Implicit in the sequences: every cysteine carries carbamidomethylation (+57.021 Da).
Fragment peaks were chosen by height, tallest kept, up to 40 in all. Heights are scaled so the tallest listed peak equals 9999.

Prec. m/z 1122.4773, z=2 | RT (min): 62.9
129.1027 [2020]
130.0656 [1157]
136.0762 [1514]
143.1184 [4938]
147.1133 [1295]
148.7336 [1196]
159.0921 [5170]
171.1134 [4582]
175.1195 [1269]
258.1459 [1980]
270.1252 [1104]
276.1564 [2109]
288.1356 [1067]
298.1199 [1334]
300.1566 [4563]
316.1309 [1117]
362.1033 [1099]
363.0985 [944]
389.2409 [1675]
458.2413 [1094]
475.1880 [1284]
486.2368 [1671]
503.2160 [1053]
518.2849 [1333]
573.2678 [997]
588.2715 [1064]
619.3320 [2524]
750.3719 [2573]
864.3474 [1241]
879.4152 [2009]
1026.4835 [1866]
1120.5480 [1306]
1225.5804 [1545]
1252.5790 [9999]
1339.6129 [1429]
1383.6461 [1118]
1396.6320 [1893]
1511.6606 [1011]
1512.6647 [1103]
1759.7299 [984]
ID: AVEWSCDGSPEFEMTEIEK
Match probability: 99%
Chemical formula: C96H142N22O36S2 | Calculated monoisotopic mass: 2242.9399 Da | Share of listed intensity explained: 80% | Cleavages seen: 16 of 18 | Precursor neutral mass: 2242.940 Da
Interpreted peaks:
147.11	y1
276.16	y2
389.24	y3
518.28	y4
619.33	y5
750.37	y6
879.42	y7
1026.48	y8
1252.58	y10
1339.61	y11
1396.63	y12
1511.66	y13
171.11	b2
300.16	b3
486.24	b4
573.27	b5
129.10	y1-18
258.15	y2-18
143.12	a2
458.24	a4
288.14	int EW-28
298.12	int EW-18
316.13	int EW
363.10	int SCD
503.22	int PEFE
159.09	W immonium
1512.66	y13+i

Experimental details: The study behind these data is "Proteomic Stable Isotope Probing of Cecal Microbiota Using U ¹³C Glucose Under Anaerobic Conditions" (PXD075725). Proteomic stable isotope probing was used to identify active members of mouse cecal microbiota that assimilate carbon from glucose. Cecal microbiota were incubated anaerobically in deoxygenated M9 medium with 100% U-13C glucose, and proteins were analysed by metaproteomics to measure 13C incorporation. Sample details: organism: mouse cecal microbiota; treatment: 100% U-13C glucose labelling; medium: deoxygenated M9 medium with 0.3 g/L sodium thioglycolate; setting: anaerobic incubation. The sample was digested using trypsin. Recorded with HCD fragmentation (instrument: Orbitrap Fusion Lumos).